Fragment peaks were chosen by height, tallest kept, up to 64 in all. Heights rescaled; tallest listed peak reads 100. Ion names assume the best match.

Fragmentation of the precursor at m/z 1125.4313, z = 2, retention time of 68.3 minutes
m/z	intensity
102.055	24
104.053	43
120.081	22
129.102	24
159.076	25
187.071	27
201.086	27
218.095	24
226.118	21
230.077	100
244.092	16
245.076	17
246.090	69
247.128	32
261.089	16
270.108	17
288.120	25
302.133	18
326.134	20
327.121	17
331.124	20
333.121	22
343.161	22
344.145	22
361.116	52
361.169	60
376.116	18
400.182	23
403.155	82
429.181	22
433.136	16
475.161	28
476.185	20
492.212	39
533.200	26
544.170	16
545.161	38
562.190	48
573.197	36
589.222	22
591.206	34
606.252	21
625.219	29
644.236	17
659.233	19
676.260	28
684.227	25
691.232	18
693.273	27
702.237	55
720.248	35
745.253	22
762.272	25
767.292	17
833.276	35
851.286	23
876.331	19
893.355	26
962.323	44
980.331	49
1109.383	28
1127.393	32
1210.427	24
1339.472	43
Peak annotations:
m/z 102.055: immonium E
m/z 104.053: immonium M
m/z 120.081: immonium F
m/z 159.076: b2
m/z 187.071: int(GE)
m/z 201.086: int(EA)
m/z 218.095: int(NM-CO)
m/z 230.077: int(ND)
m/z 244.092: int(GEG)
m/z 245.076: int(DE)
m/z 246.090: int(NM)
m/z 247.128: y2
m/z 261.089: int(EM)
m/z 270.108: b3-H2O
m/z 288.120: b3
m/z 302.133: int(TEA)
m/z 331.124: int(ESN)
m/z 333.121: int(SNM)
m/z 343.161: y3-H2O
m/z 344.145: y3-NH3
m/z 361.116: int(MND)
m/z 361.169: y3
m/z 376.116: int(MDE)
m/z 433.136: int(EGMD)
m/z 475.161: int(NMND)
m/z 476.185: b5
m/z 492.212: y4
m/z 573.197: b6-H2O
m/z 589.222: y5-NH3
m/z 591.206: b6
m/z 606.252: y5
m/z 676.260: y6-NH3
m/z 702.237: b7-H2O
m/z 720.248: b7
m/z 833.276: b8-H2O
m/z 851.286: b8
m/z 876.331: y8-NH3
m/z 893.355: y8
m/z 962.323: b9-H2O
m/z 980.331: b9
m/z 1109.383: b10-H2O
m/z 1127.393: b10
m/z 1210.427: b11-H2O
m/z 1339.472: b12-H2O
First choice: TGEGMDEMEFTEAESNMNDL
Estimated confidence: 99%
Formula: C89H136N22O40S3
Calculated monoisotopic mass: 2248.8446 Da
Precursor error: +1.5 ppm
Share of listed intensity explained: 72%
Bonds covered: 13 of 19
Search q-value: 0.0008
Precursor neutral mass: 2248.848 Da
Order not fixed by the main ion series: T1-G2, G4-M5, T11-E12, A13-S15, D19-L20

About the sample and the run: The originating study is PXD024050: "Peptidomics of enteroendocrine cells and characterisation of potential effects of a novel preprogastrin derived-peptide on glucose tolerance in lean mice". The analysed material came from Mus musculus. A protease was not used on the sample before the peptides were measured. Instrument of acquisition: Q Exactive.